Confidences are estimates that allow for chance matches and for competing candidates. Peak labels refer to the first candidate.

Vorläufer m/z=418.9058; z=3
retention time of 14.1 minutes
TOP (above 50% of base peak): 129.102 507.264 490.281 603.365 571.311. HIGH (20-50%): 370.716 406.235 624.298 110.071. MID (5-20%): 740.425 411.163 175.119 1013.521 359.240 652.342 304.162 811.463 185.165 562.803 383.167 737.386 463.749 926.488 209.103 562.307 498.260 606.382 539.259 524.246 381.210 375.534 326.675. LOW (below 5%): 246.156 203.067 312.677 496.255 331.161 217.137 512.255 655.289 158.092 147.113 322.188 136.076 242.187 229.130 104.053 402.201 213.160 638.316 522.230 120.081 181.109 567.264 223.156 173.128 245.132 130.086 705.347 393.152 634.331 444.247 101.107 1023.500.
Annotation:
m/z 101.11: immonium K
m/z 104.05: immonium M
m/z 110.07: immonium H
m/z 158.09: y1-NH3
m/z 175.12: y1
m/z 181.11: internal AH-CO
m/z 203.07: internal SD
m/z 209.10: internal AH
m/z 217.14: internal IM-CO
m/z 229.13: y2-NH3
m/z 242.19: b2
m/z 245.13: internal IM
m/z 246.16: y2
m/z 322.19: internal AHI
m/z 326.68: b6²⁺
m/z 331.16: internal KSD
m/z 359.24: y3
m/z 370.72: y6²⁺
m/z 381.21: y10³⁺
m/z 402.20: internal KSDA
m/z 406.24: y7²⁺
m/z 411.16: internal SDAH
m/z 444.25: b4
m/z 463.75: y8²⁺
m/z 490.28: y4
m/z 498.26: b5-NH3
m/z 507.26: y9²⁺
m/z 562.31: y10-H2O²⁺
m/z 562.80: y10-NH3²⁺
m/z 571.31: y10²⁺
m/z 603.37: y5
m/z 634.33: b6-H2O
m/z 652.34: b6
m/z 740.43: y6
m/z 811.46: y7
m/z 926.49: y8
m/z 1013.52: y9
Best match: IKSDAHIMIAR, 0.99
PTMs: none
Molecular formula: C54H95N17O15S
Monoisotopic mass: 1253.6914 Da
Precursor mass error: +3.3 ppm
Backbone bonds with an ion: 10 of 10
Protein match: Tetratricopeptide TPR_1 repeat-containing protein (Celly_2286, F0RGB5)
Residues: 856-866
Measured neutral mass: 1253.696 Da
Order not shown by the fragments: none

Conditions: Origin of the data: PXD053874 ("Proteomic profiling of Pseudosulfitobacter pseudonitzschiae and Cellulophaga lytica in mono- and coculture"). Organisms in this study: Cellulophaga lytica and Pseudosulfitobacter pseudonitzschiae. The sample: material: cells from agar colonies; medium: RMAR agar (1.2% agar). Cleavage enzyme: trypsin. Precursors were fragmented using HCD; instrument: Orbitrap Exploris 480.